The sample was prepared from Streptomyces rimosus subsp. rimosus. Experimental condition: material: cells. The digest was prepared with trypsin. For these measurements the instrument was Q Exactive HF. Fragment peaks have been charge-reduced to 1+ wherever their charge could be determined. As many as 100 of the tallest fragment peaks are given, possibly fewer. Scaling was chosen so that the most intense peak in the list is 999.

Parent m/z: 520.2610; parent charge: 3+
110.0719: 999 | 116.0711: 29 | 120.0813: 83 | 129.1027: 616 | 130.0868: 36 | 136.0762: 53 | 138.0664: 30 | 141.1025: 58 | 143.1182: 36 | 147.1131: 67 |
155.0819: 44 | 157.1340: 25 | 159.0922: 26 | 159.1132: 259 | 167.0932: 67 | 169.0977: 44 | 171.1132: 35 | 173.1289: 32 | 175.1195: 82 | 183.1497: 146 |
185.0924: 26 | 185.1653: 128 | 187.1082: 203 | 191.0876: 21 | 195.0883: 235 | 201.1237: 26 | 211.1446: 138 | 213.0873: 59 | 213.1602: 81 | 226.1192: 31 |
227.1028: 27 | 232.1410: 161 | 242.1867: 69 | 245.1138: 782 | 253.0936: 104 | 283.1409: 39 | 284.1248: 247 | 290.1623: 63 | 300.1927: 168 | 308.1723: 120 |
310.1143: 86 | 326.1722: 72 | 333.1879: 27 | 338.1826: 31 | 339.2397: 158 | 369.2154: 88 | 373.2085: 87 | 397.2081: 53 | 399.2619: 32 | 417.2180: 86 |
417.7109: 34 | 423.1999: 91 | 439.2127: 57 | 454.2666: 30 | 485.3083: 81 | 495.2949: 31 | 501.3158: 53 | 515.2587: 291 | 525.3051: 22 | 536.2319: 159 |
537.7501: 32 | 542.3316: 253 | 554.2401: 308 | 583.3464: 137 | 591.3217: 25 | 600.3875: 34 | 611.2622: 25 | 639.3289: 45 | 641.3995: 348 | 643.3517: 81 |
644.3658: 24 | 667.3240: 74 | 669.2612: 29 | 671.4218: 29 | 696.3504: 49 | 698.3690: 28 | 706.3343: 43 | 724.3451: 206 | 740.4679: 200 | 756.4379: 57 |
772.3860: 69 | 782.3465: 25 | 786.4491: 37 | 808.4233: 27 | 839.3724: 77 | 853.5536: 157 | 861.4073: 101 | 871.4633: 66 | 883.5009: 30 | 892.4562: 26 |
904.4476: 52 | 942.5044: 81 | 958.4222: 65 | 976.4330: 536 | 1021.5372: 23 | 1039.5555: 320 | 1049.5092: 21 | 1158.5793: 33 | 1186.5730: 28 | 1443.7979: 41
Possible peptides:
#1 HGLMDIGHDPLKPE: confident, 99%
Calculated mass: 1557.7610 Da; Error: +0.1 ppm; Share of listed intensity explained: 45%; Bonds covered: 10 of 13; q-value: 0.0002; Protein's organism: Streptomyces rimosus; Residues whose order the peaks leave open: H1-G2, P10-L11, P13-E14
Peak identities:
110.0719 imm. H
167.0932 a2+
187.1082 y3++
195.0883 b2+
227.1028 y2-H2O+
245.1138 y2+
290.1623 b3-H2O+
308.1723 b3+
310.1143 internal GHD
326.1722 internal DPL
339.2397 internal PLK
373.2085 y3+
423.1999 internal DIGH
439.2127 b4+
454.2666 internal DPLK
536.2319 b5-H2O+
554.2401 b5+
583.3464 y5+
639.3289 a6+
667.3240 b6+
696.3504 a7+
698.3690 y6+
706.3343 b7-H2O+
724.3451 b7+
861.4073 b8+
892.4562 y8+
958.4222 b9-H2O+
976.4330 b9+
1158.5793 a11+
1186.5730 b11+